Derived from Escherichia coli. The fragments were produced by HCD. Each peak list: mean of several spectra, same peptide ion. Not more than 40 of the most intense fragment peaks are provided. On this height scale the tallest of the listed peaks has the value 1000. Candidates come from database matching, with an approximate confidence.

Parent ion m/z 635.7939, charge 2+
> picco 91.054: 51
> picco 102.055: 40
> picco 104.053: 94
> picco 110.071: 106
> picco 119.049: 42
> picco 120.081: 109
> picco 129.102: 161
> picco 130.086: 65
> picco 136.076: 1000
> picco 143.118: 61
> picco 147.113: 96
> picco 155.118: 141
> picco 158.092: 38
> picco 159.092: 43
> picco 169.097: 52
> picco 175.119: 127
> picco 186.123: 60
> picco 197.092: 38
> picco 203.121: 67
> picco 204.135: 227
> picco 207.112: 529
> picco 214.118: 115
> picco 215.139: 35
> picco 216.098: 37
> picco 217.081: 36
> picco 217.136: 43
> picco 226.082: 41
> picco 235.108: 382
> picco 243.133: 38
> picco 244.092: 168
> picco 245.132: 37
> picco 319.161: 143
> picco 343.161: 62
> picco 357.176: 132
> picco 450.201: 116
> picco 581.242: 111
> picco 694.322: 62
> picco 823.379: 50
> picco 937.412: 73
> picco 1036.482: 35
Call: YAVNELMMDGK (high, 99%)
Calculated monoisotopic mass: 1269.5733 Da; Intensity explained: 80%
Assigned peaks: {"imm. Y": 136.08, "a2": 207.11, "b2": 235.11, "y2": 204.14, "int NE": 244.09, "y1-H2O": 129.10, "y3": 319.16, "int NEL": 357.18, "y4": 450.20, "int VN": 214.12, "y5": 581.24, "y1": 147.11, "imm. M": 104.05, "y8": 937.41, "y1-NH3": 130.09, "y6": 694.32, "int VNE": 343.16, "y2-H2O": 186.12, "int LM-CO": 217.14, "int NE-H2O": 226.08, "imm. E": 102.06, "int EL": 243.13, "int NE-CO": 216.10, "int LM": 245.13, "int EL-CO": 215.14, "y9": 1036.48}